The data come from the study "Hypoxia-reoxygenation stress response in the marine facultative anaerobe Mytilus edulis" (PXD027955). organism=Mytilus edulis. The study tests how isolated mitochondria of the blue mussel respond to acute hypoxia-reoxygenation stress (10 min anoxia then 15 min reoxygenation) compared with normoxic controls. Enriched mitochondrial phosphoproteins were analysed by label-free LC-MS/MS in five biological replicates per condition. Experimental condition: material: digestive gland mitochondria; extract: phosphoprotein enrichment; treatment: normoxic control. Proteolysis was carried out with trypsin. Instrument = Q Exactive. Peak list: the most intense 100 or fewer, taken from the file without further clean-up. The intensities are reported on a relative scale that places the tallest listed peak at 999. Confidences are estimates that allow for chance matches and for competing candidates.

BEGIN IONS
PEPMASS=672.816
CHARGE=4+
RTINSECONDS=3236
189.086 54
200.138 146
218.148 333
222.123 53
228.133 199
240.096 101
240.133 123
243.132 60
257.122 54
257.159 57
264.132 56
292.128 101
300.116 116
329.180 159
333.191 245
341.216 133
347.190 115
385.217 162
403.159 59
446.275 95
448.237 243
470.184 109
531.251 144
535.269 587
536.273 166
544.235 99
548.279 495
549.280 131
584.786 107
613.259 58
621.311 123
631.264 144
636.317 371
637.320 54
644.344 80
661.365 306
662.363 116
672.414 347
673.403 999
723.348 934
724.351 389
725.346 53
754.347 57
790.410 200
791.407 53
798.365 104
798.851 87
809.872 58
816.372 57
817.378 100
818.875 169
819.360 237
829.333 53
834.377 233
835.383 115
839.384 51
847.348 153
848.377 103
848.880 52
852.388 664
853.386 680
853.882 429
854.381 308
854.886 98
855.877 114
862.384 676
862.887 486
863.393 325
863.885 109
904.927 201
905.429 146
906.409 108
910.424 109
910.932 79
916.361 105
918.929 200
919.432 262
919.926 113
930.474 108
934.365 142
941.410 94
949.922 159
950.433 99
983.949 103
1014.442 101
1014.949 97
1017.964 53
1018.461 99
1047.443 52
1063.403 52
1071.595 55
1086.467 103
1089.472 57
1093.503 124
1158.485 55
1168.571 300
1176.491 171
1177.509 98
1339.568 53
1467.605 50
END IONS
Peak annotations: 218.148 y2, 347.190 y3, 448.237 y4, 535.269 y5, 636.317 y6, 723.348 y7, 852.388 y8, 798.365 y14++, 855.877 y15++, 906.409 y16++, 949.922 y17++, 1014.442 y18++, 257.159 b2, 385.217 b3, 548.279 b4, 661.365 b5, 790.410 b6, 1093.503 b9, 754.347 b12++, 818.875 b13++, 862.384 b14++, 918.929 b15++, 200.138 y2-H2O, 329.180 y3-H2O, 834.377 y8-H2O, 941.410 y17-NH3++, 240.133 b2-NH3, 531.251 b4-NH3, 809.872 b13-H2O++, 853.386 b14-H2O++, 910.424 b15-NH3++, 1017.964 b17-H2O++, 1018.461 b17-NH3++, 189.086 internal-ST, 243.132 internal-LE, 257.122 internal-QQ, 264.132 internal-QY-CO, 292.128 internal-QY, 544.235 internal-EREE, 536.273 y5 isotope, 549.280 b4 isotope, 637.320 y6 isotope, 662.363 b5 isotope, 724.351 y7 isotope, 791.407 b6 isotope, 835.383 y8-H2O isotope, 853.882 b14-H2O++ isotope, 854.381 b14-H2O++ 2nd isotope, 854.886 b14-H2O++ 3rd isotope, 862.887 b14++ isotope, 863.393 b14++ 2nd isotope, 910.932 b15-NH3++ isotope, 919.432 b15++ isotope, 919.926 b15++ 2nd isotope, 950.433 y17++ isotope, 1014.949 y18++ isotope
Peptide candidates: {"KQQYLESTDEREESIESTSTEAK": 0.99}
Calculated mass: 2687.2410 Da
Matched intensity: 67%
Backbone bonds with an ion: 18 of 22
Protein match: PEX11C (MEDL_8084, A0A8S3QC93)
Organism: Mytilus edulis
Stretches of unproven order: K1-Q2, E10-E12, A22-K23